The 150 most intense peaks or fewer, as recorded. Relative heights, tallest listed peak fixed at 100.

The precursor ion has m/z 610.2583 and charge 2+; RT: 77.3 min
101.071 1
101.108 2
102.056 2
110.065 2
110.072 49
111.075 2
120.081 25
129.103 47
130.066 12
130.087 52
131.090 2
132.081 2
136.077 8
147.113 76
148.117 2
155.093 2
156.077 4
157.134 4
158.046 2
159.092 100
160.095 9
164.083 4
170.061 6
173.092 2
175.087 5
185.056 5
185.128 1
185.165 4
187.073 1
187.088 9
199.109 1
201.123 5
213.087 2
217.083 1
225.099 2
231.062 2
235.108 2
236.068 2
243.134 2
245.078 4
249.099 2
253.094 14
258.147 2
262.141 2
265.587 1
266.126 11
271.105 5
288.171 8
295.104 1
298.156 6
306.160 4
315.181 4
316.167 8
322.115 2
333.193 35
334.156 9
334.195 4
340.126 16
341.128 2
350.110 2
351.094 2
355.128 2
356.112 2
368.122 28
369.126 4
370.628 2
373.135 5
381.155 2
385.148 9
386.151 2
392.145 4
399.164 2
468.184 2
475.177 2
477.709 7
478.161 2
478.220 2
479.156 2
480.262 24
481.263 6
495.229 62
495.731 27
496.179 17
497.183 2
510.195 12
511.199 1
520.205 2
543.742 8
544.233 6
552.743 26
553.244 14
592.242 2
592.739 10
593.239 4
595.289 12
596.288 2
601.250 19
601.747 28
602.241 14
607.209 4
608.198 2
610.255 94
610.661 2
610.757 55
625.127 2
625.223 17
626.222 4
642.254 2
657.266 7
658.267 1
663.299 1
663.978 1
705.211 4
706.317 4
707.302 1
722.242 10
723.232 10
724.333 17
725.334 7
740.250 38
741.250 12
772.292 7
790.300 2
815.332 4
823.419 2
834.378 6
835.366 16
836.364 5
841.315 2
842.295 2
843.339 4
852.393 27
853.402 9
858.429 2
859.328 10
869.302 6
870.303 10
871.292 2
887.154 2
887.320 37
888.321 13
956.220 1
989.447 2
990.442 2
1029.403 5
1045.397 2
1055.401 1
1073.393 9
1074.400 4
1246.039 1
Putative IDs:
#1 N[+0.9840]DHQEDFWK - confident, 99%
Modifications: deamidation on N1
Explained intensity: 83%
Bonds covered: 8 of 8
Organism: Homo sapiens
Measured neutral mass: 1218.502 Da
Ions assigned:
y1+ +K	147.11
y2+ +W	333.19
y3+ +F	480.26
y4+ +D	595.29
y5+ +E	724.33
y6+ +Q	852.39
y7+ +H	989.45
y7++	495.23
y8++ +D	552.74
b2+ +N[+0.9840]D	231.06
b3+ +H	368.12
b4+ +Q	496.18
b5+ +E	625.22
b6+ +D	740.25
b6++	370.63
b7+ +F	887.32
b8+ +W	1073.39
y1-H2O+	129.10
y1-NH3+	130.09
y2-H2O+	315.18
y2-NH3+	316.17
y5-H2O+	706.32
y5-NH3+	707.30
y6-H2O+	834.38
y6-NH3+	835.37
y8-H2O++	543.74
y8-NH3++	544.23
b3-H2O+	350.11
b3-NH3+	351.09
b4-NH3+	479.16
b5-H2O+	607.21
b5-NH3+	608.20
b6-H2O+	722.24
b7-H2O+	869.30
a3+	340.13
a4+	468.18
a7+	859.33
precursor-H2O++	601.25
precursor-NH3++	601.75
precursor++	610.26
int ED-CO	217.08
int DH-CO	225.10
int ED	245.08
int DH	253.09
int HQ	266.13
int FW-CO	306.16
int FW	334.16
int QED-H2O	355.13
int QED	373.14
int DHQ	381.16
int EDF	392.15
int DHQE	510.20
int QEDF	520.21
immonium Q	101.07
immonium K	101.11
immonium E	102.06
immonium H	110.07
immonium F	120.08
immonium W	159.09
immonium H isotope	111.08
y1-NH3+ isotope	131.09
y1+ isotope	148.12
immonium W isotope	160.10
y2+ isotope	334.20
a3+ isotope	341.13
b3+ isotope	369.13
y3+ isotope	481.26
y7++ isotope	495.73
b4+ isotope	497.18
int DHQE isotope	511.20
y8++ isotope	553.24
y4+ isotope	596.29
precursor++ isotope	610.76
b5+ isotope	626.22
y5+ isotope	725.33
b6+ isotope	741.25
y6-NH3+ isotope	836.36
y6+ isotope	853.40
b7+ isotope	888.32
y7+ isotope	990.44
b8+ isotope	1074.40

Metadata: This sample is of Homo sapiens origin. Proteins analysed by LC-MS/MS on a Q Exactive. The sample: method: Q Exactive, LC-MS/MS. Protease used: trypsin. Peptides were fragmented with HCD.